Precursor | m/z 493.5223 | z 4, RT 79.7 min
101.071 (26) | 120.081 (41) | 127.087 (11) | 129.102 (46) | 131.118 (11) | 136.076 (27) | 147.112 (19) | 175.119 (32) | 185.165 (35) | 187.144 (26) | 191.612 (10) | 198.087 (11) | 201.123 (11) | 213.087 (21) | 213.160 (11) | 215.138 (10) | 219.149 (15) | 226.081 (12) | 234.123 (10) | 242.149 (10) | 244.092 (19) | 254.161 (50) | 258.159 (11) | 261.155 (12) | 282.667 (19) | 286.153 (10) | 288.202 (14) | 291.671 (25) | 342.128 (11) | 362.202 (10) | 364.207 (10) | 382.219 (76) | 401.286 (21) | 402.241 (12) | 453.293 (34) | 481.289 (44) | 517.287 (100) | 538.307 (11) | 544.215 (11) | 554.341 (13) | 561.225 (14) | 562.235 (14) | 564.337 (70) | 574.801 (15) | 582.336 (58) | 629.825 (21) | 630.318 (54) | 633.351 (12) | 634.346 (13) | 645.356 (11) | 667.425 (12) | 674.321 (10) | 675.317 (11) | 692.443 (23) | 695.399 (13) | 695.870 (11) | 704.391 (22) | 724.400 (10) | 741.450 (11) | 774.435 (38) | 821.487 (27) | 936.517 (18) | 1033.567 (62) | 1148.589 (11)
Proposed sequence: RPQVTLQDPDEKYLLR (firm, 99%)
Modifications: none; Calculated mass: 1970.0585 Da; Matched intensity: 62%; Bonds covered: 12 of 15; Protein match: NADH-cytochrome b5 reductase 1 (Cyb5r1, Q9DB73); Protein's organism: Mus musculus; Residues whose order the peaks leave open: R1-P2, L6-Q7, K12-Y13
Explained peaks:
mz,ion
101.071,imm Q
136.076,imm Y
175.119,y1
187.144,internal TL-CO
191.612,b3^2
201.123,internal VT
213.087,internal DP
215.138,internal TL
242.149,internal LQ
244.092,internal QD
254.161,b2
282.667,b5-H2O^2
288.202,y2
291.671,b5^2
342.128,internal PDE
364.207,b3-H2O
382.219,b3
401.286,y3
402.241,y6-H2O^2
453.293,a4
481.289,b4
517.287,y8^2
554.341,a5
574.801,y9^2
582.336,b5
629.825,y10-H2O^2
630.318,y10-NH3^2
692.443,y5
821.487,y6
936.517,y7
1033.567,y8
1148.589,y9

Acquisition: The sample is from Mus musculus. Sample conditions: genotype: wild type; material: kidney; extract: integral membrane fraction (carbonate-extracted); time: adult. Cleavage enzyme: trypsin.